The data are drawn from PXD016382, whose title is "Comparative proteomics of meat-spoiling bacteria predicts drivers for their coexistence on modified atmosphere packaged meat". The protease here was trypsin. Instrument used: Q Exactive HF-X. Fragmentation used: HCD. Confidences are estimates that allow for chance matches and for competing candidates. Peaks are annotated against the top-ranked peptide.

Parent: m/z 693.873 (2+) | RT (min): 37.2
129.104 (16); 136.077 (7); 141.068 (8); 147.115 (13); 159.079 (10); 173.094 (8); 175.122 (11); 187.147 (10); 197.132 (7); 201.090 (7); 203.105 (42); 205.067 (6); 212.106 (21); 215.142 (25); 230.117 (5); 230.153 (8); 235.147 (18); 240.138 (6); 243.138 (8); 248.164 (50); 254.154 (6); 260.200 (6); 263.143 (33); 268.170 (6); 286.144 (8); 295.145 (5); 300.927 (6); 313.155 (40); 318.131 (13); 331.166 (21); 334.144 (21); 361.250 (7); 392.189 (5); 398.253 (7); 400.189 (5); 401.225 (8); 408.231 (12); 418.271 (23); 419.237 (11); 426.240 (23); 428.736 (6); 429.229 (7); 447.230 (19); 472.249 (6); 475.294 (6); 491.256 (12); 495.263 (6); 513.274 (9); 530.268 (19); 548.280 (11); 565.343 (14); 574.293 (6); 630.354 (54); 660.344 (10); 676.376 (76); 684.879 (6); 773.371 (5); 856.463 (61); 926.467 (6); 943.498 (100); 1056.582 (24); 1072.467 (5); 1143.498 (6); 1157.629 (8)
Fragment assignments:
- y1-H2O, 129.104
- b2-H2O, 141.068
- y1, 147.115
- b2, 159.079
- b3-H2O, 212.106
- b3, 230.117
- b4-H2O, 313.155
- b4, 331.166
- internal VNGE, 400.189
- b5-H2O, 426.240
- y8(2+), 428.736
- y4, 447.230
- y9(2+), 472.249
- b6-H2O, 513.274
- y6, 660.344
- y8, 856.463
- y9-NH3, 926.467
- y9, 943.498
- y10, 1056.582
- y11, 1157.629
Plausible peptides:
1. GTATISPVNVNGEK, 90%
Matched intensity: 40% | Backbone bonds with an ion: 8 of 13 | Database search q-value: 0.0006